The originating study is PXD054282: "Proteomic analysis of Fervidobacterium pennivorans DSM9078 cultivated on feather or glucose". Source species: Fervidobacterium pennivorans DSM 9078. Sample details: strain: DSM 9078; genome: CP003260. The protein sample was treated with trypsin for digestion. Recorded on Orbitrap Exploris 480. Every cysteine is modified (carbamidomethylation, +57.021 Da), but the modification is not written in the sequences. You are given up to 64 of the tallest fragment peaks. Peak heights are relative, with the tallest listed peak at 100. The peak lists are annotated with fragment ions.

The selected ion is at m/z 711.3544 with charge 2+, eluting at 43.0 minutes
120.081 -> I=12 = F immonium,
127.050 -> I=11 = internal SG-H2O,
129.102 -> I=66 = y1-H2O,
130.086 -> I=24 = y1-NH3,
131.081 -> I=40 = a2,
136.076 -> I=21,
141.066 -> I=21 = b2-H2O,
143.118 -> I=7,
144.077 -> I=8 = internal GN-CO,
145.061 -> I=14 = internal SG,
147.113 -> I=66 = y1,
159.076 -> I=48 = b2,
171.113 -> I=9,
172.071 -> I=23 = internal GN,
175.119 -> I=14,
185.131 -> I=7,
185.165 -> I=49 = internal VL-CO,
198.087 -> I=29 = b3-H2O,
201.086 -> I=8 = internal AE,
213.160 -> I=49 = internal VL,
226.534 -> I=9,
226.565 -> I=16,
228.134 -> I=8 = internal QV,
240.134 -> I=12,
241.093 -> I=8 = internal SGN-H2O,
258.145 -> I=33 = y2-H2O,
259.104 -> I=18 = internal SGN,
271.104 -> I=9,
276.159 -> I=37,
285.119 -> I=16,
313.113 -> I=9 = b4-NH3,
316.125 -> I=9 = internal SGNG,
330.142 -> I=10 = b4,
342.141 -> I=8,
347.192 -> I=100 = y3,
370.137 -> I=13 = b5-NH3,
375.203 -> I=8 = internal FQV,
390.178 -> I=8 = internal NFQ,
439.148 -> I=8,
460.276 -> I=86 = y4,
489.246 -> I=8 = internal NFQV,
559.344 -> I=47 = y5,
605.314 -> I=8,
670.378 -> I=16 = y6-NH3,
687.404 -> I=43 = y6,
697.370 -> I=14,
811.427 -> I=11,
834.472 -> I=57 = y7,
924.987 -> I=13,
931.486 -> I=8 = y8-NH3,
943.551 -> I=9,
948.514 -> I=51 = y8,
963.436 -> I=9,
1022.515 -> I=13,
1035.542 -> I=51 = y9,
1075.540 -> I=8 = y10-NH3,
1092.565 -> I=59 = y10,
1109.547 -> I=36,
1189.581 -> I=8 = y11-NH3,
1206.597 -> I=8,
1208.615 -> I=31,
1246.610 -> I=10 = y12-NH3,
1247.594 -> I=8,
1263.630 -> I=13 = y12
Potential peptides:
#1 ASGNGSNFQVLAEK (prob. 99%)
Chemical formula: C60H96N18O22 | Calculated monoisotopic mass: 1420.6947 Da | Mass error: -0.3 ppm | Explained intensity: 78% | Cleavages seen: 10 of 13 | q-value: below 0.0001 | Measured neutral mass: 1420.694 Da